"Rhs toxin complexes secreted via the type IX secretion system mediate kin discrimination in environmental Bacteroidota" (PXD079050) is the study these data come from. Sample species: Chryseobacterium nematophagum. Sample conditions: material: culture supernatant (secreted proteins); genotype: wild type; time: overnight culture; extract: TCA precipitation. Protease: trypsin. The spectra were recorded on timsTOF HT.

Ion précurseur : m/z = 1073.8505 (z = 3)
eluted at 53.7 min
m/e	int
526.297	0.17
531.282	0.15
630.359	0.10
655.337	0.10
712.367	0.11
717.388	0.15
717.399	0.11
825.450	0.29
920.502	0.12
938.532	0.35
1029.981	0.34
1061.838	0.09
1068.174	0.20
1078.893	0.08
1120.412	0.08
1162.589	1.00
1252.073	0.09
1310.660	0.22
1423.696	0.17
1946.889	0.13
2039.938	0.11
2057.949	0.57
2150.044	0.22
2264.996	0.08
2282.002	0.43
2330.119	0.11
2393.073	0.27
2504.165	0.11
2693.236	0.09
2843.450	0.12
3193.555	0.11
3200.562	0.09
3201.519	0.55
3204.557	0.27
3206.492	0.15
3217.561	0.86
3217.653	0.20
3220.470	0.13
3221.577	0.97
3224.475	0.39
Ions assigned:
- 526.30: b5
- 531.28: y4
- 630.36: y5
- 655.34: y11 2+
- 712.37: b7
- 717.39: y6
- 825.45: b8
- 938.53: b9
- 1068.17: parent-NH3 3+
- 1162.59: y10
- 1423.70: y12
- 1946.89: y17
- 2039.94: b19-H2O
- 2057.95: b19
- 2265.00: y20-NH3
- 2282.00: y20
Ranking:
  VQNALGEIIN[+0.9840]GYYDSGTNFPANYSVDIQR	strong, 85%
Modified residues: deamidation on N10
Elemental formula: C142H211N37O49
Calculated monoisotopic mass: 3218.5156 Da
Share of listed intensity explained: 42%
Backbone bonds with an ion: 11 of 28
Precursor neutral mass: 3218.530 Da